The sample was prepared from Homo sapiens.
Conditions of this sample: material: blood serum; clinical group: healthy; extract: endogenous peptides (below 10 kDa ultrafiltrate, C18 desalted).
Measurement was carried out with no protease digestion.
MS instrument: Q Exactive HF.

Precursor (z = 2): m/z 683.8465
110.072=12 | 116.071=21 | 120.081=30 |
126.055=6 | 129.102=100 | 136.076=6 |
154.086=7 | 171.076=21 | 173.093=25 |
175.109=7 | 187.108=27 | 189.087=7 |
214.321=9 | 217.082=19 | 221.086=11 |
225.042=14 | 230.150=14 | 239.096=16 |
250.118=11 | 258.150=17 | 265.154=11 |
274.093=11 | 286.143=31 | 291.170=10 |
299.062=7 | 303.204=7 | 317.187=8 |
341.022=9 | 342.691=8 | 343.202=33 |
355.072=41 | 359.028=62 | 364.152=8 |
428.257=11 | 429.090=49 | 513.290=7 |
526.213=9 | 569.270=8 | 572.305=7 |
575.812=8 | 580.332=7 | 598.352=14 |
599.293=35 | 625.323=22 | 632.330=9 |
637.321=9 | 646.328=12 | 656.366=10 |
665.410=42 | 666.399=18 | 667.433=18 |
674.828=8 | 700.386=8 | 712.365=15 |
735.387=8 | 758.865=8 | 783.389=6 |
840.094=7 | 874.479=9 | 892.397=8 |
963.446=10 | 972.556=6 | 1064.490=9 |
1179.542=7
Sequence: TDFEGKDVATKVG
Est. probability: 0.90
Molecular formula: C59H95N15O22
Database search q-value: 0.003
Neutral mass: 1365.678 Da
Order not fixed by the main ion series: T1-D2, E4-V8
Annotation: Imm-F = 120.081, b2 = 217.082, b12++ = 646.328, b9 = 963.446, b10 = 1064.490, b12-H2O++ = 637.321, p-H2O++ = 674.828, b8 = 892.397, b3 = 364.152, y11++ = 575.812, a2 = 189.087, y2 = 175.109, y3 = 303.204